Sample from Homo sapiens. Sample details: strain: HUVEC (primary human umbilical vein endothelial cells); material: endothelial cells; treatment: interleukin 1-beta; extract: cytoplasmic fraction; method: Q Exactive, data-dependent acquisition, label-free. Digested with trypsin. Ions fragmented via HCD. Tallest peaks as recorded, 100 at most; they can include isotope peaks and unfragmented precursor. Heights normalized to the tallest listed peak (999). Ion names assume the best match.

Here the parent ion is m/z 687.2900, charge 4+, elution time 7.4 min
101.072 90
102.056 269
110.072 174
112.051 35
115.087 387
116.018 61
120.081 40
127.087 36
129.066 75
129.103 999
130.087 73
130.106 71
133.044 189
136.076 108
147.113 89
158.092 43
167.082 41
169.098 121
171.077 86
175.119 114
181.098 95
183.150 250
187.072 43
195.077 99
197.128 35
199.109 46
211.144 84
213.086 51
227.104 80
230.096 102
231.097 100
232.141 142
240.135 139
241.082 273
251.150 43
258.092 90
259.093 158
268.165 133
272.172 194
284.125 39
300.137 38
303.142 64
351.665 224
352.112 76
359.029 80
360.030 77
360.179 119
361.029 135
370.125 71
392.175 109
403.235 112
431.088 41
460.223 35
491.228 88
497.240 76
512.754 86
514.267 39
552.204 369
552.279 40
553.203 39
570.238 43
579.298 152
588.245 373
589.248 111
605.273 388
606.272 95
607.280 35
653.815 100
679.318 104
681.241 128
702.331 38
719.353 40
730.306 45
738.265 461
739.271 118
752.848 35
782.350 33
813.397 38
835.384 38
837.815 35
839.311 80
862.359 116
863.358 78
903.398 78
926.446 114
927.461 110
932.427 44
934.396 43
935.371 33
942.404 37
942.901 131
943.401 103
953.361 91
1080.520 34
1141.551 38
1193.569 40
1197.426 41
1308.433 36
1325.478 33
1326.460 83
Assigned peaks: 102.06 = imm E, 133.04 = imm C(cam), 136.08 = imm Y, 158.09 = y1-NH3, 175.12 = y1, 232.14 = y2, 268.17 = int PLG, 303.14 = b5^2+, 351.67 = b6^2+, 392.18 = y3, 491.23 = b4, 552.20 = y4, 553.20 = y4 isotope, 588.25 = b5-NH3, 589.25 = b5-NH3 isotope, 605.27 = b5, 606.27 = b5 isotope, 607.28 = b5 2nd isotope, 681.24 = y5, 702.33 = b6, 738.27 = y6, 739.27 = y6 isotope, 837.82 = y14^2+, 839.31 = y7, 862.36 = b7, 863.36 = b7 isotope, 934.40 = y16-NH3^2+, 942.90 = y16^2+, 943.40 = y16^2+ isotope, 953.36 = y8, 1197.43 = y10, 1308.43 = y11-H2O, 1326.46 = y11
Best hit: KTTC[+57.0215]NPC[+57.0215]PLGYKEEN[+0.9840]NTGEC[+57.0215]C[+57.0215]GR, 95% or KTTC[+57.0215]NPC[+57.0215]PLGYKEENN[+0.9840]TGEC[+57.0215]C[+57.0215]GR, 5%
PTMs: carbamidomethylation on C4, carbamidomethylation on C7, deamidation on N15, carbamidomethylation on C20 and carbamidomethylation on C21
Formula: C108H172N34O42S4
Intensity explained: 41%
Backbone bonds with an ion: 15 of 22
Organism: Homo sapiens
Observed mass: 2745.131 Da